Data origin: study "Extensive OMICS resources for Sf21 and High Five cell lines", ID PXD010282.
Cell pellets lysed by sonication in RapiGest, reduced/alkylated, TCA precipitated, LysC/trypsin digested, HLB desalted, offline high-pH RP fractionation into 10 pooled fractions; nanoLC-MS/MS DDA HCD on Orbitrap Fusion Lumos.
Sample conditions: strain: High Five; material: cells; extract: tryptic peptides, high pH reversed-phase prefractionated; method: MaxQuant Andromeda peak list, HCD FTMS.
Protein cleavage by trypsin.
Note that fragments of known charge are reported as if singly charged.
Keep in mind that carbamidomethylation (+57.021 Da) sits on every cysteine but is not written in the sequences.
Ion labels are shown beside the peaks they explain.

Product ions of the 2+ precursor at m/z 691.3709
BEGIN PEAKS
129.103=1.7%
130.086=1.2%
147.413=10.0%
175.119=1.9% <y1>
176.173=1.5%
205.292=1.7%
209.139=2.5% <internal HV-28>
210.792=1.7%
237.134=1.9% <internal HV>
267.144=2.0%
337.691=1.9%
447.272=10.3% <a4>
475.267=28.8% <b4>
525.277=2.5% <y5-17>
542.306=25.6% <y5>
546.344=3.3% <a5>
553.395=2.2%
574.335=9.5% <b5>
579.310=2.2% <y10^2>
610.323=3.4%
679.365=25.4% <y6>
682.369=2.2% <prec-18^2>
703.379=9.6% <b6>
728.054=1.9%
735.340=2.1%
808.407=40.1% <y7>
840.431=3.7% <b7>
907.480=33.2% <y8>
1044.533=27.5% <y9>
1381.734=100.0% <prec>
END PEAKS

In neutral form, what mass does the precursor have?
1380.727 Da = 2 × (m/z − 1.00728).

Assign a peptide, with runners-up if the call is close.
1. [-17.0265]-QLIHVEHPQAAR (prob. 99%)